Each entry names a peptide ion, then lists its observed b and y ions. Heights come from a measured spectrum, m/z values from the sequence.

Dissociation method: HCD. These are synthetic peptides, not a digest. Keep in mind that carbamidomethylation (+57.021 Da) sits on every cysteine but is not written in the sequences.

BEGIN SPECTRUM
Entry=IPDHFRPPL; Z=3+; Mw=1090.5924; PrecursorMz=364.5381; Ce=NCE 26
Mass       Height     assignment
--------------------------------
489.761    100.0      y(8)++
383.722    61.1       y(6)++
629.377    33.3       y(5)+
480.756    28.1       b(8)++
441.235    26.4       y(7)++
766.436    16.8       y(6)+
326.207    13.7       y(3)+
482.309    10.5       y(4)+
881.463    9.7        y(7)+
432.230    5.1        b(7)++
229.155    3.7        y(2)+
132.102    1.2        y(1)+
863.452    0.4        b(7)+
211.144    0.3        b(2)+
END SPECTRUM

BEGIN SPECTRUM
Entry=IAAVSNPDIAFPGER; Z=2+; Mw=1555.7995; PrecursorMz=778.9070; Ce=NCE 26
Mass       Height     assignment
--------------------------------
1001.505   100.0      y(9)+
458.236    48.6       y(4)+
1202.580   47.7       y(11)+
256.166    41.6       b(3)+
676.341    24.7       y(6)+
1115.548   20.6       y(10)+
605.304    20.0       y(5)+
185.128    15.4       b(2)+
355.234    14.0       b(4)+
556.309    12.5       b(6)+
789.425    10.7       y(7)+
501.256    10.3       y(9)++
1301.648   5.7        y(12)+
904.452    5.3        y(8)+
442.266    3.8        b(5)+
1372.686   3.7        y(13)+
558.278    3.6        y(10)++
686.846    3.6        y(13)++
175.119    3.1        y(1)+
651.328    2.6        y(12)++
881.473    2.2        b(9)+
1099.578   2.2        b(11)+
768.389    2.1        b(8)+
361.183    2.0        y(3)+
952.510    1.7        b(10)+
722.365    1.1        y(14)++
601.794    0.9        y(11)++
1443.723   0.8        y(14)+
653.362    0.7        b(7)+
304.162    0.3        y(2)+
END SPECTRUM

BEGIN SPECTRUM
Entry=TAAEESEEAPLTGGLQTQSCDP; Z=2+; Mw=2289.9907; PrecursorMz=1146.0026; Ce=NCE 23
Mass       Height     assignment
--------------------------------
918.369    100.0      b(9)+
1373.637   79.0       y(13)+
1062.452   38.8       y(10)+
847.332    33.8       b(8)+
1128.505   21.2       b(11)+
835.325    21.0       y(7)+
1163.500   19.2       y(11)+
1229.553   18.2       b(12)+
1444.674   17.0       y(14)+
502.214    11.6       b(5)+
231.098    11.5       y(2)+
707.266    11.2       y(6)+
718.289    10.9       b(7)+
478.160    10.7       y(4)+
948.409    10.5       y(8)+
1584.739   9.6        b(16)+
391.128    8.0        y(3)+
1015.421   7.7        b(10)+
END SPECTRUM

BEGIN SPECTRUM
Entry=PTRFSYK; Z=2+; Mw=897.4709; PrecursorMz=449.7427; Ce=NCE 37
Mass       Height     assignment
--------------------------------
589.309    100.0      b(5)+
147.113    93.8       y(1)+
801.425    80.4       y(6)+
355.209    41.1       b(3)+
752.373    38.6       b(6)+
295.158    26.4       b(5)++
310.176    20.1       y(2)+
700.378    19.3       y(5)+
502.277    15.8       b(4)+
544.277    15.5       y(4)+
199.108    11.6       b(2)+
397.208    9.2        y(3)+
251.642    6.4        b(4)++
376.690    3.3        b(6)++
END SPECTRUM

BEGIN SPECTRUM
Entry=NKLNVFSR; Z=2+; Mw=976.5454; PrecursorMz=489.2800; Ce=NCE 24
Mass       Height     assignment
--------------------------------
735.415    100.0      y(6)+
622.331    63.5       y(5)+
243.145    24.0       b(2)+
432.259    23.0       y(7)++
356.229    21.2       b(3)+
409.219    11.4       y(3)+
508.288    8.7        y(4)+
470.272    3.1        b(4)+
569.341    2.7        b(5)+
175.119    2.2        y(1)+
262.151    2.1        y(2)+
716.409    1.1        b(6)+
803.441    0.8        b(7)+
863.510    0.8        y(7)+
END SPECTRUM

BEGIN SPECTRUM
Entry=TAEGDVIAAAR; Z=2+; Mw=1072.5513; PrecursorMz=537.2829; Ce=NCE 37
Mass       Height     assignment
--------------------------------
772.431    100.0      y(8)+
901.474    97.3       y(9)+
173.092    96.1       b(2)+
501.314    83.0       y(5)+
388.230    68.2       y(4)+
600.383    67.1       y(6)+
175.119    31.1       y(1)+
715.410    27.1       y(7)+
317.193    18.0       y(3)+
972.511    10.1       y(10)+
246.156    8.4        y(2)+
302.135    7.0        b(3)+
474.183    5.5        b(5)+
686.336    2.2        b(7)+
359.156    1.9        b(4)+
573.251    1.6        b(6)+
END SPECTRUM

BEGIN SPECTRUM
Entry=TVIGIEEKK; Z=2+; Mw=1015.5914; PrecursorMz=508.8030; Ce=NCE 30
Mass       Height     assignment
--------------------------------
816.483    100.0      y(7)+
703.398    59.9       y(6)+
201.123    54.7       b(2)+
408.745    32.1       y(7)++
275.208    10.7       y(2)+
147.113    8.9        y(1)+
533.293    7.4        y(4)+
646.377    5.6        y(5)+
404.250    5.3        y(3)+
458.279    3.8        y(8)++
314.207    3.5        b(3)+
371.229    2.9        b(4)+
267.150    1.7        y(4)++
915.551    1.4        y(8)+
352.203    1.2        y(6)++
323.692    0.6        y(5)++
END SPECTRUM

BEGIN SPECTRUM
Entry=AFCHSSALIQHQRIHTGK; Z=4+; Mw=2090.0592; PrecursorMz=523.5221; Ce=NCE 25
Mass       Height     assignment
--------------------------------
624.992    100.0      y(16)+++
674.015    34.3       y(17)+++
609.347    28.5       y(10)++
552.805    27.3       y(9)++
571.648    17.9       y(15)+++
488.775    16.5       y(8)++
874.388    14.7       b(8)+
665.889    12.8       y(11)++
761.304    10.8       b(7)+
219.113    8.7        b(2)+
701.407    6.9        y(12)++
788.439    6.8        y(14)++
406.567    6.5        y(10)+++
420.246    3.4        y(7)++
525.962    3.3        y(14)+++
437.697    3.2        b(8)++
444.262    3.0        y(11)+++
147.113    2.9        y(1)+
648.992    2.7        b(17)+++
END SPECTRUM

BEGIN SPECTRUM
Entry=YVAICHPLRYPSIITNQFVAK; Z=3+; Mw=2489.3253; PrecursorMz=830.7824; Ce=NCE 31
Mass       Height     assignment
--------------------------------
873.999    100.0      y(15)++
263.139    93.4       b(2)+
1114.604   86.7       y(19)++
334.176    82.2       b(3)+
218.150    59.3       y(2)+
942.528    57.0       y(16)++
1022.543   55.2       y(17)++
147.113    54.0       y(1)+
842.456    37.5       b(14)++
807.436    27.2       y(7)+
1014.030   26.2       b(17)++
744.350    24.9       b(6)+
920.520    19.9       y(8)+
1079.085   19.2       y(18)++
785.914    19.1       b(13)++
159.113    18.9       y(3)++
317.218    18.1       y(3)+
1110.588   17.7       b(9)+
729.372    15.4       b(12)++
464.287    13.4       y(4)+
609.348    11.2       y(11)++
END SPECTRUM

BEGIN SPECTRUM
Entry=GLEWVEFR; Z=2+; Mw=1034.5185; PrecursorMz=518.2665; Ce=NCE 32
Mass       Height     assignment
--------------------------------
736.378    100.0      y(5)+
550.298    78.2       y(4)+
865.420    61.8       y(6)+
171.113    56.8       b(2)+
322.187    55.3       y(2)+
451.230    53.5       y(3)+
175.119    13.8       y(1)+
300.155    12.6       b(3)+
433.214    5.8        y(6)++
486.235    4.0        b(4)+
275.653    3.5        y(4)++
368.692    1.2        y(5)++
585.303    0.9        b(5)+
END SPECTRUM

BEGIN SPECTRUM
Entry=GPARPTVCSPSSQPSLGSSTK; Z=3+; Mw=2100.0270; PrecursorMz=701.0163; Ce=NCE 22
Mass       Height     assignment
--------------------------------
776.415    100.0      y(8)+
663.317    93.8       b(13)++
588.299    64.5       y(12)++
926.451    39.9       b(9)+
463.729    31.2       b(9)++
388.711    31.0       y(8)++
1175.590   20.7       y(12)+
555.772    18.9       b(11)++
631.815    16.0       y(13)++
420.213    15.9       b(8)++
927.444    15.8       b(19)++
599.288    13.4       b(12)++
679.389    12.3       b(7)+
904.473    10.6       y(9)+
839.419    10.4       b(8)+
1325.627   10.0       b(13)+
479.246    9.6        y(5)+
991.505    9.6        y(10)+
711.830    9.3        y(14)++
711.843    9.3        b(14)++
512.256    6.8        b(10)++
1262.622   5.3        y(13)+
1078.537   4.9        y(11)+
452.740    4.9        y(9)++
248.160    3.0        y(2)+
226.119    2.9        b(3)+
340.198    2.9        b(7)++
END SPECTRUM

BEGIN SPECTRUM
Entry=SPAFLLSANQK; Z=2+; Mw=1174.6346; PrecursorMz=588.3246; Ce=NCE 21
Mass       Height     assignment
--------------------------------
660.367    100.0      y(6)+
547.283    92.2       y(5)+
773.452    85.6       y(7)+
516.282    64.0       b(5)+
403.198    53.9       b(4)+
256.129    46.4       b(3)+
629.366    45.0       b(6)+
920.520    44.3       y(8)+
544.809    36.4       y(10)++
991.557    28.1       y(9)+
460.251    24.0       y(4)+
389.214    23.6       y(3)+
185.092    23.6       b(2)+
496.282    12.1       y(9)++
716.398    9.3        b(7)+
787.435    8.4        b(8)+
1029.536   5.5        b(10)+
275.171    4.2        y(2)+
901.478    3.3        b(9)+
387.229    2.0        y(7)++
460.764    1.3        y(8)++
END SPECTRUM